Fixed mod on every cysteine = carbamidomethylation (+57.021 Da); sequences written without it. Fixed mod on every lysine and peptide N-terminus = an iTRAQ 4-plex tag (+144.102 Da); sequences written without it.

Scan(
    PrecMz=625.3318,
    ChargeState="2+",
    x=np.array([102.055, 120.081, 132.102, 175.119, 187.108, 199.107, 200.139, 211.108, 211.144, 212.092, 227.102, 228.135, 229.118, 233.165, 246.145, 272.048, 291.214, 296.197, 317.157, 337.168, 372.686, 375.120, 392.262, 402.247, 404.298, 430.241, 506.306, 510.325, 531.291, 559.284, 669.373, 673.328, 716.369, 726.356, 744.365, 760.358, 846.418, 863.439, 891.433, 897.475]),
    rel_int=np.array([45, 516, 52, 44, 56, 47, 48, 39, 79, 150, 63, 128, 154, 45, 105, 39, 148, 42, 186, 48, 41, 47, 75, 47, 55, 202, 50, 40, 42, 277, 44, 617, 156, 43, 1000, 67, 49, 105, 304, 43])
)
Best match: GDLENAFLNL [99%]
PTMs: only the fixed ones
Calculated monoisotopic mass: 1248.6472 Da
Intensity explained: 75%
Bonds covered: 8 of 9
Measured neutral mass: 1248.649 Da
Cleavage: one end was not made by the enzyme
Residues whose order the peaks leave open: G1-D2
Annotation: 102.055 (E immonium), 120.081 (F immonium), 132.102 (y1), 228.135 (y2-H2O), 229.118 (y2-NH3), 246.145 (y2), 317.157 (b2), 402.247 (a3), 430.241 (b3), 531.291 (a4), 559.284 (b4), 673.328 (b5), 716.369 (a6), 726.356 (b6-H2O), 744.365 (b6), 863.439 (a7), 891.433 (b7)

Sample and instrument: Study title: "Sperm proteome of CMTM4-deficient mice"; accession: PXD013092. Origin (species): Mus musculus. Sample conditions: material: sperm; itraq mix: Cmtm4 knockout and wild type. The protease used was trypsin. Source instrument: Q Exactive.